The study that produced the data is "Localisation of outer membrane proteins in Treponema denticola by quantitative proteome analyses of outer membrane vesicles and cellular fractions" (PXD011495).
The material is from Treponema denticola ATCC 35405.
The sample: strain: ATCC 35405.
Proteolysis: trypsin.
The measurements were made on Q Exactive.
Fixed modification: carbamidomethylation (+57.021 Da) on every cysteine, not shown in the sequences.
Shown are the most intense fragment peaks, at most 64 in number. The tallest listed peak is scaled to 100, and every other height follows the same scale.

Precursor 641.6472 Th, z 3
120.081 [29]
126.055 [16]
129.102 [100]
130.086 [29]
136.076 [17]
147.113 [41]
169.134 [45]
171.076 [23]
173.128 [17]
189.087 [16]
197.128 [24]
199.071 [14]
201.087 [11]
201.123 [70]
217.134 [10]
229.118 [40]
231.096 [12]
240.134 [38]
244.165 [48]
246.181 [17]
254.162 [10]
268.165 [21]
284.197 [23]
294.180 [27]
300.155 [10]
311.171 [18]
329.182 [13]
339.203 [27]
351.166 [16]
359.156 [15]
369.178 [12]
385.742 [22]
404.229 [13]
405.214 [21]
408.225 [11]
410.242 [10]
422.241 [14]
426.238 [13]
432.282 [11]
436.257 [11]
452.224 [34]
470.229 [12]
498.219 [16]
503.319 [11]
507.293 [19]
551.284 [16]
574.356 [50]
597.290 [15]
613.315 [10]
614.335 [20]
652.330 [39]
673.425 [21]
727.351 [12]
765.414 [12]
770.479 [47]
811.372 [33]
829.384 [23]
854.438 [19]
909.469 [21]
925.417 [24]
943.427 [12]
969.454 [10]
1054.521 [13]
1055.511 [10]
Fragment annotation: 147.113 -> y1 +K, 294.180 -> y2 +F, 422.241 -> y3 +Q, 551.284 -> y4 +E, 652.330 -> y5 +T, 765.414 -> y6 +L, 909.469 -> y8 +GS, 727.351 -> y13(2+), 829.384 -> b7, 943.427 -> b8 +N, 129.102 -> y1-H2O, 130.086 -> y1-NH3, 404.229 -> y3-H2O, 405.214 -> y3-NH3, 199.071 -> b2-H2O, 452.224 -> b4-H2O, 811.372 -> b7-H2O, 925.417 -> b8-H2O, 189.087 -> a2, 329.182 -> int. AGSL, 359.156 -> int. TEQ, 120.081 -> F immonium
Top hit: ESPRPFDNAGSLTEQFK
Est. probability: 99%
Mods: none | Mass error: +1.4 ppm | Explained intensity: 39% | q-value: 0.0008 | Taxon: Treponema denticola | Observed mass: 1921.920 Da | Order not shown by the fragments: E1-R4, P5-D7, G10-S11